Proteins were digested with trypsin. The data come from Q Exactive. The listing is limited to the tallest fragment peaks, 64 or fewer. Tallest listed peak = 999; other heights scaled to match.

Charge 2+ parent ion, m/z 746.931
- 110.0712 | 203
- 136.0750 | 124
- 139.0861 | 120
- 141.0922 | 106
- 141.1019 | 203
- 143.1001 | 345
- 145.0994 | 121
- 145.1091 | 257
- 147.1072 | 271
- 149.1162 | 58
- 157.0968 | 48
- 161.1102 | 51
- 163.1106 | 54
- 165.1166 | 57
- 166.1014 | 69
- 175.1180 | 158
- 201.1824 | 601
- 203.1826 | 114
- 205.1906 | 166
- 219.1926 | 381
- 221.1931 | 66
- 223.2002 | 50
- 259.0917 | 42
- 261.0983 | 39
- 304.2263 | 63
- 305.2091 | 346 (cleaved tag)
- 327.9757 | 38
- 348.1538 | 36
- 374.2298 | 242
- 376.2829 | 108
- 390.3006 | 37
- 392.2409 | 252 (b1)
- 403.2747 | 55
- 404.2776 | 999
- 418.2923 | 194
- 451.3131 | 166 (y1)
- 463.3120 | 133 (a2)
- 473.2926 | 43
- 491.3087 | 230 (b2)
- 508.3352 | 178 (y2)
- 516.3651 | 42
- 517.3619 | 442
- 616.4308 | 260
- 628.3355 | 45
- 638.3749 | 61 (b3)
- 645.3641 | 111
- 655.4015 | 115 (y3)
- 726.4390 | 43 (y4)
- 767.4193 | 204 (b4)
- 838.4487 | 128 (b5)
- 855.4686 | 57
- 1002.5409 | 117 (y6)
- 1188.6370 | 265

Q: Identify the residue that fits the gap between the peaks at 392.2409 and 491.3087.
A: Between the peaks lies a gap of 99.0678, matching valine (V), for which the residue mass is 99.0684.

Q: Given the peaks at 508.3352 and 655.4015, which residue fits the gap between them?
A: The distance between the peaks is 147.0663, which fits the residue mass of phenylalanine (F), 147.0684.

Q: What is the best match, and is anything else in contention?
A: [iTRAQ8plex]-SVFEAFGK[iTRAQ8plex] (99%)

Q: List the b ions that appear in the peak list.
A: b1, b2, b3, b4 and b5.

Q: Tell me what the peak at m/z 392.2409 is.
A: m/z: 392.2409 | Ion: b1 | Description: the first residue (S), charge 1+